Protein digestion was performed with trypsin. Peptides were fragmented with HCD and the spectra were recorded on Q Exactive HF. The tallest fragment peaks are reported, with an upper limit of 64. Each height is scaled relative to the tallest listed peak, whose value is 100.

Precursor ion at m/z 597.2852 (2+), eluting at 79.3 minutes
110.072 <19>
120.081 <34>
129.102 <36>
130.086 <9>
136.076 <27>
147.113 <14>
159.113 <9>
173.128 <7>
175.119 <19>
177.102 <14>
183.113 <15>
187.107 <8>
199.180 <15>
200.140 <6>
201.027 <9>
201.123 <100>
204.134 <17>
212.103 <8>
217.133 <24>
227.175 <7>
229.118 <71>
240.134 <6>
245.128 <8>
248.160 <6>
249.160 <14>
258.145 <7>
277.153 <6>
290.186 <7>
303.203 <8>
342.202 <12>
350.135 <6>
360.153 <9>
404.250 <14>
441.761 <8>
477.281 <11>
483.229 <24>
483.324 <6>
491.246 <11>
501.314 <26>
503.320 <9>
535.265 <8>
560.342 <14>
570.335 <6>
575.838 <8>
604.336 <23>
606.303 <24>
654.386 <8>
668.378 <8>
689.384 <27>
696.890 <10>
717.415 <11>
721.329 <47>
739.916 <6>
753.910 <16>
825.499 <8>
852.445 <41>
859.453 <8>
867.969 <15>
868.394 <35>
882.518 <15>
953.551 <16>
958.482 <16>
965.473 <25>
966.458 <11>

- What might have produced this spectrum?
  IDPFDAC(+57.02)LSR (prob. 99%)

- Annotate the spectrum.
  immonium F 120.081 | y1 175.119 | a2 201.123 | b2 229.118 | int(DPF) 360.153 | y8^2+ 483.229 | y4 535.265 | y5 606.303 | y6 721.329 | y7 868.394
Another precursor seems to contribute: RVVISRPTGPSGQGNLDISVAGPNIPTKR, charge 5, m/z 598.14; its peaks: y4 501.314 | y7 825.499 | y8 882.518 | y9 953.551